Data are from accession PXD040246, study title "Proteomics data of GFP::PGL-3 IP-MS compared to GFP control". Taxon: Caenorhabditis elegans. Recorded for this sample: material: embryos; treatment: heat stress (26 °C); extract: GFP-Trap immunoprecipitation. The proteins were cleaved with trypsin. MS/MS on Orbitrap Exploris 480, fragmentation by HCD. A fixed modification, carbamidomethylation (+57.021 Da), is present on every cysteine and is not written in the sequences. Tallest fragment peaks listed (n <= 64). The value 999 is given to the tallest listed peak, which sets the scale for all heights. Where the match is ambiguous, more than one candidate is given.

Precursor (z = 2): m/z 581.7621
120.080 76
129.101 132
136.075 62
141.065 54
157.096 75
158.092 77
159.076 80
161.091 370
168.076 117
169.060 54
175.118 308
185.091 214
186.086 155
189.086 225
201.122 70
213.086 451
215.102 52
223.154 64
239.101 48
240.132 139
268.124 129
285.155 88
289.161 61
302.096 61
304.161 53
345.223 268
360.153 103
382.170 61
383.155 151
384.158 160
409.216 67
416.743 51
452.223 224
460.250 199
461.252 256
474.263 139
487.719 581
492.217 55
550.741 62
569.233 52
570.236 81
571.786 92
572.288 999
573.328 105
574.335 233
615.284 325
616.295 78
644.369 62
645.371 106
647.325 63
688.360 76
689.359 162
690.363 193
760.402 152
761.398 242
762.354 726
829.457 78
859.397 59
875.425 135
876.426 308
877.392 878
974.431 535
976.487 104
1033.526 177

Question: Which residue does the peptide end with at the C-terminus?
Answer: R (arginine).

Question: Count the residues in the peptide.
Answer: 9 residues.

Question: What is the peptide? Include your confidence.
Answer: TSPDFYYNR
Probability: 0.99

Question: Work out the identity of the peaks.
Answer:
* 120.080 = imm. F
* 136.075 = imm. Y
* 157.096 = SP-CO internal
* 158.092 = y1-NH3
* 161.091 = a2
* 175.118 = y1
* 185.091 = SP internal
* 189.086 = b2
* 213.086 = PD internal
* 268.124 = b3-H2O
* 289.161 = y2
* 360.153 = PDF internal
* 383.155 = b4-H2O
* 452.223 = y3
* 487.719 = y7(2+)
* 615.284 = y4
* 762.354 = y5
* 974.431 = y7

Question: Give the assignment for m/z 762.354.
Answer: m/z 762.354: y5, the last 5 residues (FYYNR), charge 1+.